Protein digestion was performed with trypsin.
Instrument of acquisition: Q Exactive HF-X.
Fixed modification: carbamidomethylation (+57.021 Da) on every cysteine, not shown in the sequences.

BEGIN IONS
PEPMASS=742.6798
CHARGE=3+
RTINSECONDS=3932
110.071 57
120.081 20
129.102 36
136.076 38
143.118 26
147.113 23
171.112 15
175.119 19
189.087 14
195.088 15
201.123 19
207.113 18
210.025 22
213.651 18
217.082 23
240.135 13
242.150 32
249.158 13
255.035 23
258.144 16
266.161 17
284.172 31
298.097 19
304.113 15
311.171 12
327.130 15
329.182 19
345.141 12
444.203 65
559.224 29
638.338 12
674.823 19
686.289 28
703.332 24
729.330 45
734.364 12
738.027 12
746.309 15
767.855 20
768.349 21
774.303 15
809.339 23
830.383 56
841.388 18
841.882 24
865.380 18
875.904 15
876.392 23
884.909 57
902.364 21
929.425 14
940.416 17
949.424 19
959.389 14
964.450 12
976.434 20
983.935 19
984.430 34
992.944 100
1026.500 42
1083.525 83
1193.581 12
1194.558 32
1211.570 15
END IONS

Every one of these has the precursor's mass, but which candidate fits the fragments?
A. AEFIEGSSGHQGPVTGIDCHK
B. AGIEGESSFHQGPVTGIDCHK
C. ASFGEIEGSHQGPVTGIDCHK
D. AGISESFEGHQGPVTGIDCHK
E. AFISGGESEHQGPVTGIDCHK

Answer: D (AGISESFEGHQGPVTGIDCHK).

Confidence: confident
Peak assignments:
ion	m/z
y18^2+	992.944
y10	1083.525
y3	444.203
Imm-H	110.071
y16^2+	884.909
y7	830.383
y6	729.330
y9	1026.500
y1-H2O	129.102
y18-NH3^2+	984.430
y11-NH3	1194.558
b3	242.150
y2	284.172
y4	559.224
internal-GI-CO	143.118
y13^2+	703.332
internal-SE	217.082
y1	147.113
y16-NH3^2+	876.392
y14^2+	767.855
Imm-F	120.081
y17^2+	949.424
internal-IS	201.123
b4	329.182
y12^2+	674.823
y18-H2O^2+	983.935
internal-CH	298.097
y15^2+	841.388
y17-H2O^2+	940.416
y2-H2O	266.161
internal-GIS	258.144
internal-GI	171.112
internal-SES	304.113
y11	1211.570
internal-GH	195.088
y16-H2O^2+	875.904
internal-SE-CO	189.087
internal-GIS-H2O	240.135
b4-H2O	311.171
y11-H2O	1193.581